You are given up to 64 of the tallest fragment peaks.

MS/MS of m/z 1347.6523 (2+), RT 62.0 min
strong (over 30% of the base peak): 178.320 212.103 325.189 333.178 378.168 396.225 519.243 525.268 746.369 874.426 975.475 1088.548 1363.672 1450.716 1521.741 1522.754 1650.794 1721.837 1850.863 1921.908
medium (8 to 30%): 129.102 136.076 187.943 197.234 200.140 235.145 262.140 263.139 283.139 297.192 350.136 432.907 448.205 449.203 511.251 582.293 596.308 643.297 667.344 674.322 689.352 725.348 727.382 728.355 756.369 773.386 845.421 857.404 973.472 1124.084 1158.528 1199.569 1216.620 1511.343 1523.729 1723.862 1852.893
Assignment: VYDAPNLAEAEASFQITQGGIADAKD
Estimated probability: 99%
Chemical formula: C117H180N30O43 | Calculated mass: 2693.2821 Da | Share of listed intensity explained: 77% | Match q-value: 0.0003
Identified fragments: 136.076: Y immonium, 200.140: internal-AK, 212.103: internal-PN, 235.145: a2, 262.140: y2, 263.139: b2, 283.139: internal-APN, 325.189: internal-PNL, 333.178: y3, 350.136: internal-YDA, 378.168: b3, 396.225: internal-APNL, 448.205: y4, 449.203: b4, 519.243: y5, 525.268: internal-PNLAE, 596.308: internal-PNLAEA, 689.352: y7, 728.355: y8-H2O, 746.369: y8, 756.369: b7-NH3, 773.386: b7, 857.404: y9-NH3, 874.426: y9, 973.472: b9, 975.475: y10, 1088.548: y11, 1216.620: y12, 1363.672: y13, 1450.716: y14, 1521.741: y15, 1522.754: y15 M+1, 1650.794: y16, 1721.837: y17, 1850.863: y18, 1921.908: y19

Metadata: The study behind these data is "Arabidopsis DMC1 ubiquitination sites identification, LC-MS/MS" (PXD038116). The study asks how the meiotic recombinase DMC1 of Arabidopsis is ubiquitinated and degraded. Recombinant DMC1 expressed in and purified from E. coli was ubiquitinated in vitro and analysed by LC-MS/MS to map ubiquitinated lysines. Experimental condition: organism: Arabidopsis thaliana; material: recombinant DMC1 protein purified from Escherichia coli; treatment: in vitro ubiquitination assay. Digestion enzyme: trypsin. The mass spectrometer was Orbitrap Fusion Lumos.